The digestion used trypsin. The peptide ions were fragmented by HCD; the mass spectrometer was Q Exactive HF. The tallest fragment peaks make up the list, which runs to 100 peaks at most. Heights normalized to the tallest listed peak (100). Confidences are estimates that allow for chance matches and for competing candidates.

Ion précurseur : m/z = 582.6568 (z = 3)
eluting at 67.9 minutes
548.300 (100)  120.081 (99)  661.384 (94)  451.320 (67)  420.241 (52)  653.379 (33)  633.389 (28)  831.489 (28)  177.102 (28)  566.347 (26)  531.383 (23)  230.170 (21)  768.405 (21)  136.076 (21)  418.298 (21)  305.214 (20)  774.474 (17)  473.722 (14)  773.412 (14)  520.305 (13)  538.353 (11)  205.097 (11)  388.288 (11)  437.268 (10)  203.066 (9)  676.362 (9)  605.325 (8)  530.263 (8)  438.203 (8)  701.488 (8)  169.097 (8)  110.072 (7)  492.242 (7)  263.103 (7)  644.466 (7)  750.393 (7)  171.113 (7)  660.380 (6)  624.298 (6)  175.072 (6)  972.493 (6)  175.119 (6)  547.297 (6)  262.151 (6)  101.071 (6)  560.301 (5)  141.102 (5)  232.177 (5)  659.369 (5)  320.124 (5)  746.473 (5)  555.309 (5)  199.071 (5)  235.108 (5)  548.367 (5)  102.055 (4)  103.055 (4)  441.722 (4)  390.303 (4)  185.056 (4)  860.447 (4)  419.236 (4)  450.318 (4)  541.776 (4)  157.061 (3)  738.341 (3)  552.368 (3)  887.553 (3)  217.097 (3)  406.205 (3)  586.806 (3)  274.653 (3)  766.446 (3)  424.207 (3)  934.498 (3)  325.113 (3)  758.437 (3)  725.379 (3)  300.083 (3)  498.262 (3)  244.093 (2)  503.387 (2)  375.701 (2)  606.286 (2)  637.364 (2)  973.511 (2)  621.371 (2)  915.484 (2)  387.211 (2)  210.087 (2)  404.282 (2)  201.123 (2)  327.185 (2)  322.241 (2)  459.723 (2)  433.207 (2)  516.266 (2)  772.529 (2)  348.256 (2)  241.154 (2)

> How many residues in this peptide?
It contains 10 residues.

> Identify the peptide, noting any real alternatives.
[+304.2071]-DQLLGFDSDK[+304.2071]
Posterior probability: 99%
Competing matches: -

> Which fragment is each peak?
451.320 is y1+ | 566.347 is y2+ | 653.379 is y3+ | 768.405 is y4+ | 972.493 is y6+ | 420.241 is b1+ | 548.300 is b2+ | 661.384 is b3+ | 774.474 is b4+ | 831.489 is b5+ | 750.393 is y4-H2O+ | 375.701 is y4-H2O++ | 520.305 is a2+ | 633.389 is a3+ | 746.473 is a4+ | 171.113 is LG internal | 175.072 is DS-CO internal | 177.102 is GF-CO internal | 185.056 is DS-H2O internal | 203.066 is DS internal | 205.097 is GF internal | 235.108 is FD-CO internal | 263.103 is FD internal | 320.124 is GFD internal | 433.207 is LGFD internal | 101.071 is immonium Q | 120.081 is immonium F | 305.214 is cleaved tag
Probable co-eluting peptide: [+304.2071]-LILGADSPAITESR [z=3] - 175.119 is y1+ | 262.151 is y2+ | 492.242 is y4+ | 531.383 is b2+ | 605.325 is y5+ | 644.466 is b3+ | 676.362 is y6+ | 701.488 is b4+ | 772.529 is b5+ | 773.412 is y7+ | 860.447 is y8+ | 887.553 is b6+